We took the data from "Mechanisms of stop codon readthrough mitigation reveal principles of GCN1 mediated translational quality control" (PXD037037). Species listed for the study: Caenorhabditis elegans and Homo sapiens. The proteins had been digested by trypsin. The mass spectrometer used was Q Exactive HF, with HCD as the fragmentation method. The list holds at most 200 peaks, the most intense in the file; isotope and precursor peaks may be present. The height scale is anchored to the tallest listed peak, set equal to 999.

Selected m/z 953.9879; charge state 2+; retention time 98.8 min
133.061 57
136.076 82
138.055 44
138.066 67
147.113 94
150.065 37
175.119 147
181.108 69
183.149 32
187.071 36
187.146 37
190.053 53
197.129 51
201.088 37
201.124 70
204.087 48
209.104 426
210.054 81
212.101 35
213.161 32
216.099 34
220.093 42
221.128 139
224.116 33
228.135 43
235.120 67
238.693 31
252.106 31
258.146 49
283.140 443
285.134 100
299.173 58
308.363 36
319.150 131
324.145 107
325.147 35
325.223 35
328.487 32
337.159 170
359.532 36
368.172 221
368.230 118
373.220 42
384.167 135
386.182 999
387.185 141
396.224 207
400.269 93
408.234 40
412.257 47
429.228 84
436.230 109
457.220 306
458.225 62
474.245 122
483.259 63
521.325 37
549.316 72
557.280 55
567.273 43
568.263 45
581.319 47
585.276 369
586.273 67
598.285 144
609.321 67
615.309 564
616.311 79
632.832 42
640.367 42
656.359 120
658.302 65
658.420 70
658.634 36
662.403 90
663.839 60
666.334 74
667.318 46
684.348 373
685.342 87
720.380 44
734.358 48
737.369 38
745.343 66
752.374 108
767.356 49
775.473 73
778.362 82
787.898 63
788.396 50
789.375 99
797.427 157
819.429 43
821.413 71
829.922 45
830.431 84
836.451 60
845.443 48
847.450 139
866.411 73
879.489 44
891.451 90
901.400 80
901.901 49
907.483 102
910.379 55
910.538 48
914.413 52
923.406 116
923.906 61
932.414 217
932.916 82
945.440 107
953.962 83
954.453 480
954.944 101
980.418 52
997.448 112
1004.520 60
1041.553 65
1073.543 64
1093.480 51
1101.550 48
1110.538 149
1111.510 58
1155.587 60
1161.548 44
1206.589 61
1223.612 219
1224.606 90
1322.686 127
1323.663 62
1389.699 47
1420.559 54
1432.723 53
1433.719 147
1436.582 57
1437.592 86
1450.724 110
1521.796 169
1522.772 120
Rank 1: TFHAQVIIMNHPGQISN
Confidence in the match: confident, 99%
Modified residues: none
Monoisotopic mass: 1905.9520 Da
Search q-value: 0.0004
Source protein: Elongation factor 1-alpha (eef-1A.1, P53013)
Specificity: one end was not made by the enzyme
Order not fixed by the main ion series: T1-F2, G13-Q14
Fragment assignments:
133.061 → y1
220.093 → y2
615.309 → y6
752.374 → y7
866.411 → y8
997.448 → y9
1110.538 → y10
1223.612 → y11
1322.686 → y12
1450.724 → y13
1521.796 → y14
829.922 → y15^2
386.182 → b3
457.220 → b4
585.276 → b5
684.348 → b6
797.427 → b7
1041.553 → b9
1155.587 → b10
1389.699 → b12
787.898 → b14^2
598.285 → y6-NH3
734.358 → y7-H2O
980.418 → y9-NH3
1206.589 → y11-NH3
1432.723 → y13-H2O
1433.719 → y13-NH3
821.413 → y15-NH3^2
368.172 → b3-H2O
567.273 → b5-H2O
666.334 → b6-H2O
667.318 → b6-NH3
221.128 → a2
557.280 → a5
181.108 → int. HA-CO
201.124 → int. IS
209.104 → int. HA
213.161 → int. VI
228.135 → int. QV
235.120 → int. HP
283.140 → int. PGQ
285.134 → int. FH
299.173 → int. AQV
337.159 → int. HAQ
396.224 → int. PGQI
412.257 → int. AQVI
436.230 → int. HAQV
483.259 → int. PGQIS
387.185 → b3 13C
458.225 → b4 13C
616.311 → y6 13C
788.396 → b14^2 13C
830.431 → y15^2 13C
1224.606 → y11 13C